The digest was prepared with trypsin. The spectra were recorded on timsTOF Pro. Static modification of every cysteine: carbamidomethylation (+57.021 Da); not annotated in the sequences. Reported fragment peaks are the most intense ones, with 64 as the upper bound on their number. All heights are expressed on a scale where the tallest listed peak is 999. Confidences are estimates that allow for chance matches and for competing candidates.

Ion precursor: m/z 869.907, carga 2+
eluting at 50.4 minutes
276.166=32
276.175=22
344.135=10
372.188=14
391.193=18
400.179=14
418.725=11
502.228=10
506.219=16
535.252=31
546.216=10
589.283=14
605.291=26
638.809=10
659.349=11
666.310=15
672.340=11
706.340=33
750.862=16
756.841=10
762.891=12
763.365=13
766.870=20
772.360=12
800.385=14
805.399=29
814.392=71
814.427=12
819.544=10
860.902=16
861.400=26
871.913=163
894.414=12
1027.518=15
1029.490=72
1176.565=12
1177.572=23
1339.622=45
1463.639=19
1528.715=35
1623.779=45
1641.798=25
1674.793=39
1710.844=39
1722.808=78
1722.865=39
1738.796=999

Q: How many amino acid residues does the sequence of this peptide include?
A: 15 residues.

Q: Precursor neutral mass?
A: Subtract 1.00728 from the m/z and multiply the result by 2: 1737.799 Da.

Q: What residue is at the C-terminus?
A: R, that is, arginine.

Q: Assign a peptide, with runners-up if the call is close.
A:
- DGNLYFSHVTVDDTR 99%

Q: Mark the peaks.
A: 276.166 y2, 372.188 a4, 391.193 y3, 400.179 b4, 506.219 y4, 546.216 b5-NH3, 605.291 y5, 666.310 b12-NH3 2+, 706.340 y6, 805.399 y7, 860.902 precursor-H2O 2+, 861.400 precursor-NH3 2+, 1029.490 y9, 1176.565 y10, 1339.622 y11, 1463.639 b13, 1623.779 y14, 1738.796 precursor

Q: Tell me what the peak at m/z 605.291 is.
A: mz=605.291; ion=y5; description=the last 5 residues (VDDTR), charge 1+